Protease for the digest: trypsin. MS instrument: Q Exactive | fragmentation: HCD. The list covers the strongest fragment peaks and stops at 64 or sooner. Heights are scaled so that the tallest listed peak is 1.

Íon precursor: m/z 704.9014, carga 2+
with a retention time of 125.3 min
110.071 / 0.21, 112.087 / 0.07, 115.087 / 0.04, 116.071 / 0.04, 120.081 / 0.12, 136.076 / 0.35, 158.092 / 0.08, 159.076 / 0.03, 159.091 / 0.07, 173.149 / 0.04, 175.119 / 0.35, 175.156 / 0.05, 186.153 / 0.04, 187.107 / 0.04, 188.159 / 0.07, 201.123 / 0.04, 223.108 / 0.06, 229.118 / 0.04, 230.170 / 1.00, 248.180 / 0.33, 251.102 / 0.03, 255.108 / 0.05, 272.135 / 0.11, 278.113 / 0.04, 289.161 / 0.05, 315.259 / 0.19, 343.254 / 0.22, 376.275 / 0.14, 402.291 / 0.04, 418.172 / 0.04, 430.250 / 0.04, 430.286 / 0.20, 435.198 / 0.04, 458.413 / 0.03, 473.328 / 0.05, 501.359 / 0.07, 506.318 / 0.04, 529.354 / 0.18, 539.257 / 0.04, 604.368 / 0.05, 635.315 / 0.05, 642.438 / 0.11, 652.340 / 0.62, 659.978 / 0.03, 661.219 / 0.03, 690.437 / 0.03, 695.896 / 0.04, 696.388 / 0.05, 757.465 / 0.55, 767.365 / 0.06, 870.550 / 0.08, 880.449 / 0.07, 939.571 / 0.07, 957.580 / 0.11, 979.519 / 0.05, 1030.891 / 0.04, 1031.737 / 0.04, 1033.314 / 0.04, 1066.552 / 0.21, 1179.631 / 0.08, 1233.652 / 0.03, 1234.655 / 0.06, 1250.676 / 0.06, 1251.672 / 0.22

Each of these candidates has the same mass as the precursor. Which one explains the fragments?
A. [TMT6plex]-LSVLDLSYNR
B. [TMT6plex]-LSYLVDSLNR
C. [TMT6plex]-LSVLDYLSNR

Select A ([TMT6plex]-LSVLDLSYNR). Number of matched b and y ions: 15 for A, 6 for B and 12 for C.

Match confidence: firm
Fragment assignments: whole tag at 230.170 | y5 at 652.340 | b5 at 757.465 | Imm-Y at 136.076 | y1 at 175.119 | b1 at 343.254 | y9 at 1066.552 | b2 at 430.286 | a1 at 315.259 | b3 at 529.354 | y2-NH3 at 272.135 | b4 at 642.438 | b7 at 957.580 | b6 at 870.550 | y1-NH3 at 158.092 | a3 at 501.359 | y7 at 880.449 | b7-H2O at 939.571 | Imm-R-NH3 at 112.087 | internal-SY-CO at 223.108 | y6 at 767.365 | y5-NH3 at 635.315 | prec-NH3++ at 696.388 | y2 at 289.161 | y8 at 979.519 | internal-YN at 278.113 | internal-SV at 187.107 | y3-NH3 at 435.198 | prec-H2O++ at 695.896 | internal-LD at 229.118 | y4 at 539.257 | a2 at 402.291 | internal-LS at 201.123 | internal-SY at 251.102